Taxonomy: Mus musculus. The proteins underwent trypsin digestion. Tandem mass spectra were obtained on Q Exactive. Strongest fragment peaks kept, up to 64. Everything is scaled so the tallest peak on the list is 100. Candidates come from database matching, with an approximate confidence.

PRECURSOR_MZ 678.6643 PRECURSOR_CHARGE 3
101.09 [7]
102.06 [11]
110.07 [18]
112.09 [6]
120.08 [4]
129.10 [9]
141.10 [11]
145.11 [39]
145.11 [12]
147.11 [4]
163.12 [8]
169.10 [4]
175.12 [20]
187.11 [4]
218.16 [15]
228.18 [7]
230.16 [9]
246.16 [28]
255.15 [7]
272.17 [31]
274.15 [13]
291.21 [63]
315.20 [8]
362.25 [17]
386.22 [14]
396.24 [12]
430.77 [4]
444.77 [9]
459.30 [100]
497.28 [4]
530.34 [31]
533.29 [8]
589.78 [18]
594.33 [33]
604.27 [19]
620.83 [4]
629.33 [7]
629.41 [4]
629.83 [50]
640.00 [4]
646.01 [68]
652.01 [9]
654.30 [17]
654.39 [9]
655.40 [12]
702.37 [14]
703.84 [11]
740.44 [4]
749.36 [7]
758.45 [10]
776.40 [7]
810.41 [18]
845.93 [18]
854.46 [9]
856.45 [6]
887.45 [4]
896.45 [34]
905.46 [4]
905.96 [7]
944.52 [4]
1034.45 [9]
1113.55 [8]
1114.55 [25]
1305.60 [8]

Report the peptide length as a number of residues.
16 residues in total.

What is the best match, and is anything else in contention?
(itraq4)-TAS(ph)FSESRADEVAPAK(itraq4) (0.98)

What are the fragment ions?
* 102.06 = E immonium
* 112.09 = R-NH3 immonium
* 120.08 = F immonium
* 141.10 = int(AP-CO)
* 145.11 = tag ion
* 169.10 = int(AP)
* 218.16 = a1
* 230.16 = y3 2+
* 246.16 = b1
* 291.21 = y1
* 362.25 = y2
* 386.22 = b3-H3PO4
* 459.30 = y3
* 530.34 = y4
* 533.29 = b4-H3PO4
* 589.78 = b10-H3PO4 2+
* 594.33 = y10 2+
* 629.41 = y5
* 646.01 = prec-H3PO4 3+
* 654.30 = b11-H3PO4 2+
* 702.37 = y12 2+
* 703.84 = b12-H3PO4 2+
* 740.44 = y6-H2O
* 749.36 = b6-H3PO4
* 758.45 = y6
* 810.41 = y14-H3PO4 2+
* 845.93 = y15-H3PO4 2+
* 856.45 = y7-NH3
* 944.52 = y8